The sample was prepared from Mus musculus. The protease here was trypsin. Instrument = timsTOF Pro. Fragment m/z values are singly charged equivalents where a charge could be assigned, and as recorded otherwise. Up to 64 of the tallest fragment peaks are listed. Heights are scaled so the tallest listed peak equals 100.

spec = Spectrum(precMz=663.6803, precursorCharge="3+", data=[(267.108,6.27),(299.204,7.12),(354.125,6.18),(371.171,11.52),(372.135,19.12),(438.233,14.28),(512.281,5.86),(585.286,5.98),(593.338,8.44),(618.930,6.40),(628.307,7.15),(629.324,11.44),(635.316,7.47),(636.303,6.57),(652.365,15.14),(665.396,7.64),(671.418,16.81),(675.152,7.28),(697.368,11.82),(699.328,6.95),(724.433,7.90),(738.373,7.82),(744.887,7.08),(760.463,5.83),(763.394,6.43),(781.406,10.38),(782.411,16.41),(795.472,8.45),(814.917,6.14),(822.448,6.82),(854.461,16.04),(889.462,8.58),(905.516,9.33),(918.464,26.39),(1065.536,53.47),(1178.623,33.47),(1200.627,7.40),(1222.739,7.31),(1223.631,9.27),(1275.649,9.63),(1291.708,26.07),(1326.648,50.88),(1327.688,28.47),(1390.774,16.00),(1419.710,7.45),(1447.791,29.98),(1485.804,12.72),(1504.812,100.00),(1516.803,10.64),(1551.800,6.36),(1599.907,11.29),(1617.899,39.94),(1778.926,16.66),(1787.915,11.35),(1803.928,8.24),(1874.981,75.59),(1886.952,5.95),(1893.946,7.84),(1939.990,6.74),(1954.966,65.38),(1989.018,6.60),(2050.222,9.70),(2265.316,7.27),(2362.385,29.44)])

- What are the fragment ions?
  438.233	y3
652.365	y5
781.406	y6
918.464	y7
1065.536	y8
1178.623	y9
1291.708	y10
1390.774	y11
1447.791	y12
1504.812	y13
1617.899	y14
889.462	y15^2
1874.981	y16
372.135	b3
1551.800	b14
763.394	y6-H2O
1599.907	y14-H2O
354.125	b3-H2O
1989.018	precursor
267.108	int. HE
371.171	int. PC[+57.0215]I

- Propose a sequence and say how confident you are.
  NPC[+57.0215]IGGVILFHETLYQK, probability 99%

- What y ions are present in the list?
  y3, y5, y6, y7, y8, y9, y10, y11, y12, y13, y14, y15 and y16.